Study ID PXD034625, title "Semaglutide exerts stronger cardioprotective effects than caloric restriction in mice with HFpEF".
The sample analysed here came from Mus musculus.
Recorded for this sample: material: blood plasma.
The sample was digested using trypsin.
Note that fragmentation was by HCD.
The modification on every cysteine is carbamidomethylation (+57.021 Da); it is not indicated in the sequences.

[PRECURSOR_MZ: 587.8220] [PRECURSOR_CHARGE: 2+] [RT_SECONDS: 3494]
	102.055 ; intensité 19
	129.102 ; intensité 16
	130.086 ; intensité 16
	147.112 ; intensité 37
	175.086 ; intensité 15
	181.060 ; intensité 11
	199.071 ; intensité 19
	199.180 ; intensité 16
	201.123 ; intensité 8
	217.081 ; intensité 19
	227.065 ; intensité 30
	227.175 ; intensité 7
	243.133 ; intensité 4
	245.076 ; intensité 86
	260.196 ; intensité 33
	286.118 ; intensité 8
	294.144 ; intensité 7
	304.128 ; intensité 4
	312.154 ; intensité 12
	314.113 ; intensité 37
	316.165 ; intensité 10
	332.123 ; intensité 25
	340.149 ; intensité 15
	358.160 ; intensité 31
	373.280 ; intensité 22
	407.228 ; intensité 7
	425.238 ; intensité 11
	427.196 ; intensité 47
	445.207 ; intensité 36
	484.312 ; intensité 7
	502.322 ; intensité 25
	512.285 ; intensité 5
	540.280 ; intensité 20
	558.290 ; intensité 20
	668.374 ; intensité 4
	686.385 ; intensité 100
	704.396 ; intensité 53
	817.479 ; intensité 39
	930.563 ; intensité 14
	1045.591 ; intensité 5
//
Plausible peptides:
* EDLIW(ox)EILK [0.90]
Molecular formula: C55H87N11O17; Theoretical neutral mass: 1173.6281 Da; Precursor error: +1.1 ppm; Explained intensity: 86%; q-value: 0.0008; Precursor neutral mass: 1173.629 Da
What each peak is: {"a1": 102.06, "y1-H2O": 129.10, "y1-NH3": 130.09, "y1": 147.11, "internal LI-CO": 199.18, "a2": 217.08, "b2-H2O": 227.07, "internal LI": 227.18, "internal EI": 243.13, "b2": 245.08, "y2": 260.20, "internal W(ox)E-CO": 304.13, "internal W(ox)E-H2O": 314.11, "internal IW(ox)": 316.17, "internal W(ox)E": 332.12, "b3-H2O": 340.15, "b3": 358.16, "y3": 373.28, "internal IW(ox)E-H2O": 427.20, "internal IW(ox)E": 445.21, "y4-H2O": 484.31, "y4": 502.32, "internal LIW(ox)E": 558.29, "y5-H2O": 686.39, "y5": 704.40, "y6": 817.48, "y7": 930.56, "y8": 1045.59}